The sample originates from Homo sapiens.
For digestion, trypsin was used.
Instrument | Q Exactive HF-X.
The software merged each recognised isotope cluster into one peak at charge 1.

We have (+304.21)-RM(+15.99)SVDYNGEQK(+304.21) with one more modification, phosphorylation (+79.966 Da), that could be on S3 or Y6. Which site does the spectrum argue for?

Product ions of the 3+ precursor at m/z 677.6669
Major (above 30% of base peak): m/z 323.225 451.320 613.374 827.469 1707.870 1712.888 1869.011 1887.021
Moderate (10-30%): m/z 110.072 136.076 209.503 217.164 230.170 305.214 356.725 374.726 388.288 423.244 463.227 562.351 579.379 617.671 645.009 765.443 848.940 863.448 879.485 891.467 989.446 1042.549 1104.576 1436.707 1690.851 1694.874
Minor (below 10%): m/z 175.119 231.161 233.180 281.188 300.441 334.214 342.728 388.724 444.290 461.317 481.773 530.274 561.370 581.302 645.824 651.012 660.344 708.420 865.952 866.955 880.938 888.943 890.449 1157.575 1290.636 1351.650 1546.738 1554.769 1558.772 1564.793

S3 is the site: (+304.21)-RM(+15.99)S(+79.97)VDYNGEQK(+304.21). ion(s): b_5 at 989.446, y_6 at 1042.549 and y_7 at 1157.575 | fits: S3 | does not fit: Y6.

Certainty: confident, 99%
Fragment assignments:
136.076,immonium Y
231.161,b_1^2
305.214,cleaved tag
388.724,b_4-98^2
451.320,y_1
461.317,b_1
561.370,y_2-18
562.351,y_2-17
579.379,y_2
645.009,parent-98^3
708.420,y_3
765.443,y_4
879.485,y_5
891.467,b_5-98
989.446,b_5
1042.549,y_6
1157.575,y_7